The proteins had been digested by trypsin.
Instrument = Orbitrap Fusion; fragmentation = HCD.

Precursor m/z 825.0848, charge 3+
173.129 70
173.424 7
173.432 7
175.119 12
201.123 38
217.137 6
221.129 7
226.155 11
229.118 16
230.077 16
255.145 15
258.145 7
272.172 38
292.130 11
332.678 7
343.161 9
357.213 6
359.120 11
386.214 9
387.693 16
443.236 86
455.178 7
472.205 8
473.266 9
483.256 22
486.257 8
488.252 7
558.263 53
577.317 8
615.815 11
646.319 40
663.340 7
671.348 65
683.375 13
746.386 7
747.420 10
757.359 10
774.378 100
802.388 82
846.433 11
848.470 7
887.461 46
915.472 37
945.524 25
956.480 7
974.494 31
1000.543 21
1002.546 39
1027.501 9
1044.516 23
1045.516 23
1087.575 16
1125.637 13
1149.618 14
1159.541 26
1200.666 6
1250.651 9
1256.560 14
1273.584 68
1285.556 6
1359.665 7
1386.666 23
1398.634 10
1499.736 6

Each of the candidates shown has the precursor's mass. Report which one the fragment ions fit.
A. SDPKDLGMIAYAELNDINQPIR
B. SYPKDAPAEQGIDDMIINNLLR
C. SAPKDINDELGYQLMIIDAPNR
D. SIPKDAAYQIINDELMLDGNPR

D (SIPKDAAYQIINDELMLDGNPR). Match counts for b and y ions: 2 for A, 1 for B, 4 for C and 18 for D.

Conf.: 99%
Peak labels: 173.129 is a2 | 175.119 is y1 | 201.123 is b2 | 226.155 is internal PK | 230.077 is internal ND | 255.145 is y2-17 | 272.172 is y2 | 292.130 is internal YQ | 343.161 is internal IND | 359.120 is internal NDE | 386.214 is y3 | 443.236 is y4 | 472.205 is internal INDE | 483.256 is internal PKDAA | 558.263 is y5 | 646.319 is internal PKDAAY | 671.348 is y6 | 683.375 is b7 | 802.388 is y7 | 846.433 is b8 | 915.472 is y8 | 956.480 is b9-18 | 974.494 is b9 | 1044.516 is y9 | 1045.516 is y9+i | 1087.575 is b10 | 1159.541 is y10 | 1200.666 is b11 | 1256.560 is y11-17 | 1273.584 is y11 | 1386.666 is y12
Further peaks fit a co-eluting peptide: VETGVLKPGMLVTFGPTGLTTEVK (3+, m/z 825.46): 229.118 is b2 | 486.257 is b5 | 577.317 is y5 | 747.420 is y7 | 848.470 is y8 | 945.524 is y9 | 1002.546 is y10 | 1125.637 is b11 | 1149.618 is y11